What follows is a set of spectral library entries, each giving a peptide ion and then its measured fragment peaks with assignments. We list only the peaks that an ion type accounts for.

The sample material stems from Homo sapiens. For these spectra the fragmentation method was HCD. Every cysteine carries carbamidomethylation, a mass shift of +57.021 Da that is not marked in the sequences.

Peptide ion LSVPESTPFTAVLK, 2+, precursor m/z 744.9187
(120.081 | 12) (Imm-F)
(129.103 | 9) (y1-H2O)
(130.086 | 5) (y1-NH3)
(147.113 | 16) (y1)
(173.129 | 10) (a2)
(183.113 | 16) (b2-H2O)
(199.108 | 32) (internal TP)
(201.123 | 27) (b2)
(227.103 | 47) (internal PE)
(260.197 | 12) (y2)
(282.181 | 29) (b3-H2O)
(296.125 | 4) (internal PES-H2O)
(314.135 | 13) (internal PES)
(359.265 | 5) (y3)
(415.182 | 12) (internal PEST)
(417.212 | 7) (internal PFTA)
(430.301 | 4) (y4)
(516.283 | 11) (internal PFTAV)
(531.354 | 5) (y5)
(586.320 | 15) (y11-H2O++)
(595.326 | 100) (y11++)
(629.367 | 6) (internal PFTAVL)
(644.861 | 8) (y12++)
(775.470 | 62) (y7)
(876.520 | 14) (y8)
(963.551 | 58) (y9)
(1074.575 | 5) (y10-H2O)
(1092.594 | 26) (y10)
(1171.631 | 4) (y11-H2O)
(1189.646 | 85) (y11)
Posterior probability: 99%

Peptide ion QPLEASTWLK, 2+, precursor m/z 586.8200
(129.102 | 28) (y1-H2O)
(130.087 | 17) (y1-NH3)
(147.113 | 27) (y1)
(159.092 | 14) (Imm-W)
(173.092 | 4) (internal EA-CO)
(201.085 | 4) (internal EA)
(208.108 | 14) (b2-H2O)
(209.092 | 15) (b2-NH3)
(215.138 | 5) (internal LE-CO)
(243.133 | 18) (internal LE)
(260.197 | 14) (y2)
(446.276 | 5) (y3)
(577.815 | 100) (p-H2O++)
(634.357 | 24) (y5)
(705.395 | 42) (y6)
(709.346 | 5) (b7-H2O)
(834.436 | 25) (y7)
(895.437 | 18) (b8-H2O)
(947.515 | 22) (y8)
(1009.500 | 5) (b9-NH3)
Posterior probability: 99%

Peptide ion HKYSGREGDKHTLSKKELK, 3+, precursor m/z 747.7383
(110.071 | 100) (Imm-H)
(129.102 | 80) (y1-H2O)
(130.086 | 8) (y1-NH3)
(147.112 | 17) (y1)
(239.112 | 3) (internal HT)
(248.149 | 17) (b2-H2O)
(260.195 | 27) (y2)
(266.160 | 37) (b2)
(371.228 | 8) (y3-H2O)
(389.237 | 7) (y3)
(411.212 | 3) (b3-H2O)
(429.222 | 5) (b3)
(515.737 | 18) (b9++)
(517.332 | 6) (y4)
(533.321 | 8) (y9-H2O++)
(542.330 | 12) (y9++)
(579.785 | 9) (b10++)
(597.371 | 6) (y10-H2O++)
(606.375 | 14) (y10++)
(639.305 | 15) (b11-H2O++)
(648.318 | 3) (b11++)
(698.837 | 7) (b12++)
(732.461 | 7) (y6)
(741.735 | 54) (p-H2O+++)
(755.380 | 7) (b13++)
(845.547 | 5) (y7)
(862.937 | 7) (b15++)
(906.994 | 10) (y16++)
(917.976 | 5) (b16-H2O++)
(926.985 | 8) (b16++)
(946.591 | 13) (y8)
(979.523 | 21) (y17-H2O++)
(982.503 | 11) (b17-H2O++)
(988.527 | 77) (y17++)
(991.513 | 10) (b17++)
(992.008 | 16) (b17++ 13C)
(1030.466 | 27) (b9)
(1043.565 | 6) (y18-H2O++)
(1048.056 | 10) (b18++)
(1052.579 | 16) (y18++)
(1083.649 | 6) (y9)
(1158.551 | 10) (b10)
(1211.742 | 10) (y10)
Posterior probability: 99%

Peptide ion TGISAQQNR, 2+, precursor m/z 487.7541
(131.081 | 4) (a2)
(159.076 | 14) (b2)
(175.120 | 2) (y1)
(272.159 | 5) (b3)
(289.163 | 3) (y2)
(359.191 | 3) (b4)
(400.191 | 2) (y3-NH3)
(417.221 | 6) (y3)
(545.278 | 11) (y4)
(616.312 | 22) (y5)
(686.319 | 4) (y6-NH3)
(703.345 | 100) (y6)
(816.426 | 9) (y7)
(873.451 | 6) (y8)
Posterior probability: 99%

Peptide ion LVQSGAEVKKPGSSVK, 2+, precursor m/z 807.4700
(129.102 | 12) (y1-H2O)
(147.113 | 8) (y1)
(185.165 | 53) (a2)
(198.087 | 6) (internal QS-H2O)
(213.160 | 28) (b2)
(216.098 | 15) (internal QS)
(228.134 | 7) (internal VQ)
(246.182 | 5) (y2)
(333.212 | 7) (y3)
(341.218 | 29) (b3)
(344.157 | 4) (internal QSGA)
(345.142 | 5) (internal SGAE)
(428.255 | 9) (b4)
(485.273 | 5) (b5)
(556.310 | 15) (b6)
(574.320 | 100) (y6)
(593.845 | 11) (y12++)
(637.359 | 33) (y13++)
(684.400 | 15) (y7-H2O)
(685.347 | 14) (b7)
(692.384 | 33) (y14-H2O++)
(692.878 | 67) (y14-NH3++)
(701.389 | 83) (y14++)
(702.408 | 54) (y7)
(734.414 | 6) (b15++)
(750.922 | 24) (y15++)
(756.422 | 4) (a8)
(784.419 | 11) (b8)
(798.461 | 42) (p-H2O++)
(830.509 | 39) (y8)
(929.578 | 28) (y9)
(1040.606 | 33) (b10)
(1058.620 | 29) (y10)
(1129.658 | 16) (y11)
(1186.679 | 32) (y12)
(1255.690 | 5) (y13-H2O)
(1273.712 | 50) (y13)
(1384.756 | 9) (y14-NH3)
(1401.771 | 14) (y14)
Posterior probability: 90%

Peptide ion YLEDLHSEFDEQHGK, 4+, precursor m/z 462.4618
(129.103 | 14) (y1-H2O)
(130.086 | 7) (y1-NH3)
(136.076 | 100) (Imm-Y)
(147.113 | 7) (y1)
(186.124 | 4) (y2-H2O)
(195.088 | 8) (internal HG)
(199.072 | 3) (internal SE-H2O)
(204.135 | 13) (y2)
(217.081 | 4) (internal SE)
(225.099 | 5) (internal HS)
(249.160 | 26) (a2)
(251.150 | 7) (internal LH)
(277.154 | 4) (b2)
(290.646 | 5) (y5-H2O++)
(341.193 | 14) (y3)
(366.177 | 4) (internal DLH)
(451.242 | 4) (y4-H2O)
(452.231 | 5) (y4-NH3)
(469.251 | 3) (y4)
(580.289 | 6) (y5-H2O)
(598.300 | 6) (y5)
(713.322 | 10) (y6)
(776.832 | 3) (y13-H2O++)
(860.391 | 7) (y7)
(1076.467 | 10) (y9)
Posterior probability: 99%